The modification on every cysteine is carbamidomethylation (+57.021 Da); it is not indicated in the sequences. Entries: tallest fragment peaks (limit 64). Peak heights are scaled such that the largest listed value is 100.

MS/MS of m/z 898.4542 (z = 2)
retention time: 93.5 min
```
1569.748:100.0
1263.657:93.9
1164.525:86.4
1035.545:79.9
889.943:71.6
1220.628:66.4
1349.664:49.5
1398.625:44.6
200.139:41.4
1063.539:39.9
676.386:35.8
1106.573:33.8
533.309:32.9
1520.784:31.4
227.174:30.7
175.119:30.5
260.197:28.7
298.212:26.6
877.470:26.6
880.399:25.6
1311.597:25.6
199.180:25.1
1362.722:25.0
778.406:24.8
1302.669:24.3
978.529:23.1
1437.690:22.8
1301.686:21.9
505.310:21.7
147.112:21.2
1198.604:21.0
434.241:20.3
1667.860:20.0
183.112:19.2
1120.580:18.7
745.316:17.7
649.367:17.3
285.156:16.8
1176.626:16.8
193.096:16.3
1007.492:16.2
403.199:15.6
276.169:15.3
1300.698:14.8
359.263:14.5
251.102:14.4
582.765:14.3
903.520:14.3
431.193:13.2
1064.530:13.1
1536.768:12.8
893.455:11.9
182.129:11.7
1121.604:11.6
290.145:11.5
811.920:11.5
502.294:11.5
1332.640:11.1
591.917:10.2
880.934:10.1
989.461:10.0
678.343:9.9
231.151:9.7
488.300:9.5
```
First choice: IIAVSFPSTANEENFR as its M+1 isotope (probable, 85%)
Modifications: none
Formula: C80H123N21O26
Bond coverage: 6 of 15
Stretches of unproven order: P7-F15
What each peak is: 175.119: y1, 199.180: a2, 227.174: b2, 298.212: b3, 582.765: y10++, 1164.525: y10, 1311.597: y11, 1398.625: y12
Probably mixed in: KFSAVSLCNISTEVLK/2 at m/z 898.48, with 147.112: y1, 260.197: y2, 276.169: b2, 359.263: y3, 434.241: b4, 533.309: b5, 676.386: y6, 893.455: b8, 1007.492: b9, 1063.539: y9, 1120.580: b10, 1176.626: y10, 1263.657: y11, 1362.722: y12, 1536.768: b14, 1667.860: y15

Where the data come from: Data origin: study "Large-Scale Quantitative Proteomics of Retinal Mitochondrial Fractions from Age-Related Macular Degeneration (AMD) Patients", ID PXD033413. The biological source of the sample is Homo sapiens. Recorded for this sample: material: retinal pigment epithelium, organelle-enriched fraction; clinical group: no AMD (Minnesota Grading System stage 1). The protease used was trypsin. Run on Orbitrap Fusion Lumos.